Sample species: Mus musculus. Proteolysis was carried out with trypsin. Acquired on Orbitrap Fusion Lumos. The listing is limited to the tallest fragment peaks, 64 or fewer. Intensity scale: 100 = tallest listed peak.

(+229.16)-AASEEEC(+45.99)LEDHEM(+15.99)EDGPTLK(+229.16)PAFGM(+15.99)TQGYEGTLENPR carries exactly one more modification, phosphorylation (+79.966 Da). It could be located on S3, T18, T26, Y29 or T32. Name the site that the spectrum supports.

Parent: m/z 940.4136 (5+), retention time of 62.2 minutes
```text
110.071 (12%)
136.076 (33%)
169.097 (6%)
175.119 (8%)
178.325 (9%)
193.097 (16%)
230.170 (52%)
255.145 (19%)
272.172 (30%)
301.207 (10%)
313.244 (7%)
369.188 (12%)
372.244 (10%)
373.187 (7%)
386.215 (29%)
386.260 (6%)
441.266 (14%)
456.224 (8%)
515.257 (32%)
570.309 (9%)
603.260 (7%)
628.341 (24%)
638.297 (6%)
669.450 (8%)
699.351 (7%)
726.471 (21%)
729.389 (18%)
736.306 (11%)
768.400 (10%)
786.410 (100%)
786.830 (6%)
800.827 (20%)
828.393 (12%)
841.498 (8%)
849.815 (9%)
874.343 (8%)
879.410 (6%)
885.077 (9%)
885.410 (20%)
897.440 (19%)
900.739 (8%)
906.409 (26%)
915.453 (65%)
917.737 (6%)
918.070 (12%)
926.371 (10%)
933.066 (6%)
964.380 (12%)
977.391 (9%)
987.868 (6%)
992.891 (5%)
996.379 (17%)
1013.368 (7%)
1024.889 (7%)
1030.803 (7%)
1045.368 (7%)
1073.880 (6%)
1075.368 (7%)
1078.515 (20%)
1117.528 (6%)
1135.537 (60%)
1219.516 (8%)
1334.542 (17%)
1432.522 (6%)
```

The observation of b12^2 at 849.815, b6 at 926.371 and b15^2 at 1045.368 is consistent with S3 and inconsistent with T18. Placement on S3 fits b12^2 at 849.815, b6 at 926.371 and b15^2 at 1045.368; placement on T26 does not. A modification at S3 accounts for b6 at 926.371, y9 at 1078.515 and y10 at 1135.537, whereas one at Y29 does not. The modification lies on S3, hence (+229.16)-AAS(+79.97)EEEC(+45.99)LEDHEM(+15.99)EDGPTLK(+229.16)PAFGM(+15.99)TQGYEGTLENPR.

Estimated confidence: 99%
Assignments:
  110.071 immonium H
  136.076 immonium Y
  169.097 internal PA
  175.119 y1
  230.170 whole tag
  255.145 y2-NH3
  272.172 y2
  301.207 b1
  369.188 y3-NH3
  372.244 b2
  373.187 internal PAFG
  386.215 y3
  441.266 b3-H3PO4
  515.257 y4
  570.309 b4-H3PO4
  628.341 y5
  669.450 internal PTLK(+229.16)
  699.351 b5-H3PO4
  729.389 y6
  736.306 b11-H3PO4^2
  768.400 y7-H2O
  786.410 y7
  800.827 b12-H3PO4^2
  828.393 b6-H3PO4
  849.815 b12^2
  874.343 b13-H3PO4^2
  897.440 y8-H2O
  915.453 y8
  926.371 b6
  977.391 b7-H3PO4
  996.379 b15-H3PO4^2
  1024.889 b16-H3PO4^2
  1045.368 b15^2
  1073.880 b16^2
  1075.368 b7
  1078.515 y9
  1117.528 y10-H2O
  1135.537 y10
  1219.516 b9-H3PO4
  1334.542 b10-H3PO4
  1432.522 b10